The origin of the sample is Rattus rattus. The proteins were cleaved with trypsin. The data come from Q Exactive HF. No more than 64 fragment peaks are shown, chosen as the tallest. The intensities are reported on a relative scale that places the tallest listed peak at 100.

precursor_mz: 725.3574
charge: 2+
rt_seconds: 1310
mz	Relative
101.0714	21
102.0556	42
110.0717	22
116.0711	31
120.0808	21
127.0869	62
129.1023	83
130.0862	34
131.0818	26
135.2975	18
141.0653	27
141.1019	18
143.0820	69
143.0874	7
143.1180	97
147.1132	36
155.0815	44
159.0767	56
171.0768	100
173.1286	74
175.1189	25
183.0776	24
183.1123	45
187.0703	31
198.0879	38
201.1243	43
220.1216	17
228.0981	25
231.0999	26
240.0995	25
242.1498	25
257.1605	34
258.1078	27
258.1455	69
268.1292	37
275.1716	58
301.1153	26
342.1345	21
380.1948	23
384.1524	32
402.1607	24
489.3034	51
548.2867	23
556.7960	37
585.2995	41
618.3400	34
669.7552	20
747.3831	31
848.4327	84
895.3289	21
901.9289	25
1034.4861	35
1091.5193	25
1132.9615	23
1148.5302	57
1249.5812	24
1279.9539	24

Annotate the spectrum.
147.1132 → y1
275.1716 → y2
489.3034 → y4
618.3400 → y5
747.3831 → y6
848.4327 → y7
1034.4861 → y9
1091.5193 → y10
1148.5302 → y11
1249.5812 → y12
201.1243 → b2
129.1023 → y1-18
130.0862 → y1-17
257.1605 → y2-18
258.1455 → y2-17
183.1123 → b2-18
173.1286 → a2
301.1153 → internal GGGE
101.0714 → Imm-Q
102.0556 → Imm-E

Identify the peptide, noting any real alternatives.
- ISTGGGETEETLQK: near certain